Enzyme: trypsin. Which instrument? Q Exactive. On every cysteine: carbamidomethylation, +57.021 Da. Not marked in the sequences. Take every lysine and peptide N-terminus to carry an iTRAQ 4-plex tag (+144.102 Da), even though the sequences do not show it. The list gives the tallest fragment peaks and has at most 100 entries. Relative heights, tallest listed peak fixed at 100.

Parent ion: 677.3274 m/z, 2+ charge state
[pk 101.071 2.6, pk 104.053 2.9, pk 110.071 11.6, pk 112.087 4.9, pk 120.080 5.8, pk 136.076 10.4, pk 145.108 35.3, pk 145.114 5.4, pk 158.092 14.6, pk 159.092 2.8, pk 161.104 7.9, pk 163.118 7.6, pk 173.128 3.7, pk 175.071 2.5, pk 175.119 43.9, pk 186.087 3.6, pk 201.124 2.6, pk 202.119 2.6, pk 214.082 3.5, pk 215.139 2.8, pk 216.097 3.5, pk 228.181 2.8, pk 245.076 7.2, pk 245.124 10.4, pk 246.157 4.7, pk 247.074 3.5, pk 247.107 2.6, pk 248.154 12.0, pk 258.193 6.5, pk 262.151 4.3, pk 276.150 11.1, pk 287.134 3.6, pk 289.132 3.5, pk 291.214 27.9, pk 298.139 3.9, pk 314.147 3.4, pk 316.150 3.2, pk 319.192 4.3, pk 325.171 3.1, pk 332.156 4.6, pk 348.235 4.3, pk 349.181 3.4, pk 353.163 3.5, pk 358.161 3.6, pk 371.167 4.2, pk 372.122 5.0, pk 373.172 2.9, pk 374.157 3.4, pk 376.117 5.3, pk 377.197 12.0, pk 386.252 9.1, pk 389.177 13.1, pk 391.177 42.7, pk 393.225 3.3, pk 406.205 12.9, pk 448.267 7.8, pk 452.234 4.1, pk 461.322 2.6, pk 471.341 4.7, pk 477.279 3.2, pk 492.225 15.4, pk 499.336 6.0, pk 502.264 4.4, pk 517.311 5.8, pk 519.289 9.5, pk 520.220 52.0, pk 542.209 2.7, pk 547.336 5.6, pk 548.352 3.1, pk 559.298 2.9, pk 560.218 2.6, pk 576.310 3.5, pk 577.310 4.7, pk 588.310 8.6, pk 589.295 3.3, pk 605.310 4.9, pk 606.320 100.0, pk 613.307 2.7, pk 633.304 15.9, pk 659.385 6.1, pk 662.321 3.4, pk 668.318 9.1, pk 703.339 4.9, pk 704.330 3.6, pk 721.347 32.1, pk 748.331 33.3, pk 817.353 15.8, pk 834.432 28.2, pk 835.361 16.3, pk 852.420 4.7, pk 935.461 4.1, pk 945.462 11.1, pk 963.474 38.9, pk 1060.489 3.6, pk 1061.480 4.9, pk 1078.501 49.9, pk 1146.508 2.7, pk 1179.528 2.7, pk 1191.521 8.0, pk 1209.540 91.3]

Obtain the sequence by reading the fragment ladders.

Neutral precursor mass: 1352.640 Da, from m/z 677.3274 at charge 2+.

y fragments, read from the C-terminus, starting with one water and one proton (19.018):
y1 175.119: +156.101 = R
y2 262.151: +87.032 = S
y3 349.181: +87.030 = S
y4 406.205: +57.024 = G
y5 519.289: +113.084 = L/I
y6 606.320: +87.031 = S
y7 721.347: +115.027 = D
y8 834.432: +113.085 = L/I
y9 963.474: +129.042 = E
y10 1078.501: +115.027 = D
Between the last y ion and the whole peptide (MH+): 275.15 = M with the terminal +144.10

Reading the b ions from the N-terminus, with a proton (1.007) as the start:
b1 276.150: +275.143 = M with the terminal +144.10
b2 391.177: +115.027 = D
b3 520.220: +129.043 = E
b4 633.304: +113.084 = L/I
b5 748.331: +115.027 = D
b6 835.361: +87.030 = S
b? 1179.528: +344.167 = an unresolved gap
Beyond the last b ion, up to the whole peptide (MH+, less water): 156.11 = R

The matched sequence, MDEIDSIGSSR, has a theoretical mass of 1352.636 Da. The steps do not tell L from I, so the letters chosen there are not shown by the ladders.

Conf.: very high
Fragment ions: 104.053 [immonium M], 112.087 [immonium R-NH3], 145.108 [intact tag], 158.092 [y1-NH3], 173.128 [SI-CO internal], 175.071 [SS internal], 175.119 [y1], 201.124 [SI internal], 245.076 [DE internal], 245.124 [y2-NH3], 248.154 [a1], 262.151 [y2], 276.150 [b1], 298.139 [IDS-H2O internal], 316.150 [IDS internal], 332.156 [y3-NH3], 349.181 [y3], 358.161 [DEI internal], 373.172 [DSIG internal], 389.177 [y4-NH3], 391.177 [b2], 406.205 [y4], 492.225 [a3], 502.264 [y5-NH3], 519.289 [y5], 520.220 [b3], 588.310 [y6-H2O], 589.295 [y6-NH3], 605.310 [a4], 606.320 [y6], 633.304 [b4], 668.318 [precursor-H2O²⁺], 703.339 [y7-H2O], 721.347 [y7], 748.331 [b5], 817.353 [b6-H2O], 834.432 [y8], 835.361 [b6], 945.462 [y9-H2O], 963.474 [y9], 1060.489 [y10-H2O], 1061.480 [y10-NH3], 1078.501 [y10], 1179.528 [b10]